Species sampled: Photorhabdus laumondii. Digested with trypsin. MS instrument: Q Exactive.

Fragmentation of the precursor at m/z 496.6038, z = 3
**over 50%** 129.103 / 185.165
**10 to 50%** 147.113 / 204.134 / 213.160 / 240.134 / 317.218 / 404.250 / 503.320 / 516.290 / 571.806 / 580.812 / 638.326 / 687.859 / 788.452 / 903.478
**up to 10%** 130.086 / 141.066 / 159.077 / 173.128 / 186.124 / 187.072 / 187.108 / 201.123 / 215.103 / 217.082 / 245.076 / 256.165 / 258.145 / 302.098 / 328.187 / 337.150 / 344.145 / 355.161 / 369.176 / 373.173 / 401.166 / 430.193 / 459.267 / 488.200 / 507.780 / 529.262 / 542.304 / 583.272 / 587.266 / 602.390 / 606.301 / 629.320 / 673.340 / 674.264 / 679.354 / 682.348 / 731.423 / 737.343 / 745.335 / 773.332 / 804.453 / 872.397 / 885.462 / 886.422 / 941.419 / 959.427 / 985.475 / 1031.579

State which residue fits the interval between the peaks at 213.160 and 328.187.
gap=115.027; residue=aspartate (D); residue mass=115.027

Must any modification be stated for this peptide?
Yes, the following: deamidation on N6.

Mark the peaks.
129.10	y1-H2O
130.09	y1-NH3
147.11	y1
159.08	int. GE-CO
173.13	int. SI-CO
185.17	a2
186.12	y2-H2O
187.07	int. GE
187.11	y2-NH3
201.12	int. SI
204.13	y2
213.16	b2
215.10	int. VD
217.08	int. DE-CO
240.13	int. EK-H2O
245.08	int. DE
258.15	int. EK
302.10	int. N[Deamidated]GE
317.22	y3
328.19	b3
344.15	int. VDE
355.16	int. DEK-H2O
373.17	int. DEK
401.17	int. N[Deamidated]GEV
404.25	y4
430.19	int. EKN[Deamidated]G
488.20	int. DEKN[Deamidated]
503.32	y5
507.78	y10-NH3^2
516.29	y10^2
571.81	y11-H2O^2
580.81	y11^2
602.39	y6
629.32	y12-H2O^2
638.33	y12^2
687.86	y13^2
731.42	y7
788.45	y8
885.46	y9-H2O
886.42	b8
903.48	y9
985.48	b9
1031.58	y10

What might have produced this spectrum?
LVDEKN[Deamidated]GEVVSIGK
ID confidence: firm

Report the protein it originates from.
Phosphopentomutase (deoB, Q7N931), residues 246 to 259.

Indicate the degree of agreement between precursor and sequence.
The theoretical value, m/z 496.6032, yields a relative error of +1.1 ppm.

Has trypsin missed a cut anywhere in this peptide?
Total missed: 1 (after K5).